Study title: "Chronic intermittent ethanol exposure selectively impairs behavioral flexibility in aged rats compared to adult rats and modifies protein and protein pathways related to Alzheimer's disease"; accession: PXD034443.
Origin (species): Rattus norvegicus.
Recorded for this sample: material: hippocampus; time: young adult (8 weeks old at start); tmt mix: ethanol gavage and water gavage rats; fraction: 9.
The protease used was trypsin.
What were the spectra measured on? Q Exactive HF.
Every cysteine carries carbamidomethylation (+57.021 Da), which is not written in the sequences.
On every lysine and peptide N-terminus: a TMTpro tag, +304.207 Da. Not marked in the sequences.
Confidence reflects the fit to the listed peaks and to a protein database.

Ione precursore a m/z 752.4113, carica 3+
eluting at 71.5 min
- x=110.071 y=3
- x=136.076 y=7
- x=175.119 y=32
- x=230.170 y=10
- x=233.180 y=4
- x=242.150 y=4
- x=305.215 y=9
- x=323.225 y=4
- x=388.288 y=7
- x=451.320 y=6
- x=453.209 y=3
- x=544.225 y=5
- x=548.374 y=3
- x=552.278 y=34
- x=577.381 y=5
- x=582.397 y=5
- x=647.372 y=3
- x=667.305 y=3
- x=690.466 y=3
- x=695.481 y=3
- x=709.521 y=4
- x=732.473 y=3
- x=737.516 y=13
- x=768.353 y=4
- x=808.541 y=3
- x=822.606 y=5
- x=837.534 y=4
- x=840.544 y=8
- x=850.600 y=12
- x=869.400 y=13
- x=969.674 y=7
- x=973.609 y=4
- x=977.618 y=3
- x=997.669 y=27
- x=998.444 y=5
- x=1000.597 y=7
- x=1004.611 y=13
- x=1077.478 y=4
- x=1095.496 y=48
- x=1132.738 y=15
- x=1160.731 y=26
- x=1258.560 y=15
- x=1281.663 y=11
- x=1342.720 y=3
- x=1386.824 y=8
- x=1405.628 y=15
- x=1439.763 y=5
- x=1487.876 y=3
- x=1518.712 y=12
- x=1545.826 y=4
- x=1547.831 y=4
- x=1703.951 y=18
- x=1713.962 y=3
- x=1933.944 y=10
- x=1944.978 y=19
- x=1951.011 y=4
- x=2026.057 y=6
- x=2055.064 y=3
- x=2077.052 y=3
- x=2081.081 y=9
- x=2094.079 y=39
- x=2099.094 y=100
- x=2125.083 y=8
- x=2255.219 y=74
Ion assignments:
175.119  y1
453.209  y3
552.278  y4
667.305  y5
768.353  y6
869.400  y7
998.444  y8
1095.496  y9
1258.560  y10
1405.628  y11
1518.712  y12
737.516  b1
850.600  b2
997.669  b3
1160.731  b4
1386.824  b6
1487.876  b7
1703.951  b9
1077.478  y9-H2O
709.521  a1
822.606  a2
969.674  a3
1132.738  a4
2255.219  parent
544.225  int(PETTD)
136.076  immonium Y
305.215  intact tag
Interpretation: KIFYPETTDVYDR, 0.99
Modifications: only the fixed ones | Elemental formula: C92[13C]14H161N19[15N]4O30 | Calculated monoisotopic mass: 2254.2131 Da | Precursor mass error: -0.4 ppm | Explained intensity: 56% | Bonds covered: 11 of 12 | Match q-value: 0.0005 | Neutral mass: 2254.212 Da | Residues whose order the peaks leave open: Y11-D12